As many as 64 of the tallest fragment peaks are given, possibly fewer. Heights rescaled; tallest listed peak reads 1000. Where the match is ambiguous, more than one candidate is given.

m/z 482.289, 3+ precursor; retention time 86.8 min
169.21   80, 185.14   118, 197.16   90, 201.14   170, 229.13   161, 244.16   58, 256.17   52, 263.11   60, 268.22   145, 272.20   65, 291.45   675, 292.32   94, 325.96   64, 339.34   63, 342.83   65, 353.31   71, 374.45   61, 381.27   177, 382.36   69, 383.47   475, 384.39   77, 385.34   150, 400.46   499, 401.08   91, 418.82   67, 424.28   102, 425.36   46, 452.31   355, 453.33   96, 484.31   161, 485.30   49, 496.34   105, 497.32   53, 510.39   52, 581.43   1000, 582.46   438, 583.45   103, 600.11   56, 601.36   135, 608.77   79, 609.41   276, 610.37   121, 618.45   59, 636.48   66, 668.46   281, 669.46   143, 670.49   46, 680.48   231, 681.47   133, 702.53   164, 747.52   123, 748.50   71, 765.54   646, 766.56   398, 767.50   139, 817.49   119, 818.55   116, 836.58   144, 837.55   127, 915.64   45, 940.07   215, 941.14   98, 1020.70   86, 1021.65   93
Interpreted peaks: 272.20 = y2 +PR | 385.34 = y3 +I | 484.31 = y4 +V | 581.43 = y5 +P | 291.45 = y5 2+ | 668.46 = y6 +S | 765.54 = y7 +P | 383.47 = y7 2+ | 836.58 = y8 +A | 418.82 = y8 2+ | 1020.70 = y10 +AL | 608.77 = y12 2+ +PV | 229.13 = b2 +VE | 496.34 = b5 +PVA | 609.41 = b6 +L | 680.48 = b7 +A | 747.52 = y7-H2O | 374.45 = y7-H2O 2+ | 600.11 = y12-H2O 2+ | 201.14 = a2 | 485.30 = y4 M+1 | 582.46 = y5 M+1 | 610.37 = b6 M+1 | 669.46 = y6 M+1 | 681.47 = b7 M+1 | 766.56 = y7 M+1
Peptide: VEPVALAPSPVIPR
Certainty: secure, 99%
PTMs: none
Elemental formula: C67H113N17O18
Theoretical neutral mass: 1443.8449 Da
Bond coverage: 10 of 13
Protein: Transcription initiation factor TFIID subunit 3 (TAF3, Q5VWG9)
Residues: 747-760
Protein's organism: Homo sapiens

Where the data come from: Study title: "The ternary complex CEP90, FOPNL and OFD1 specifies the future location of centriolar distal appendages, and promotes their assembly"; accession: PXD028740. The biological source of the sample is Homo sapiens. Proteins were cut into peptides with trypsin. Precursors were fragmented using CID; instrument: Orbitrap Fusion. Fragment m/z values are accurate only to about 0.5.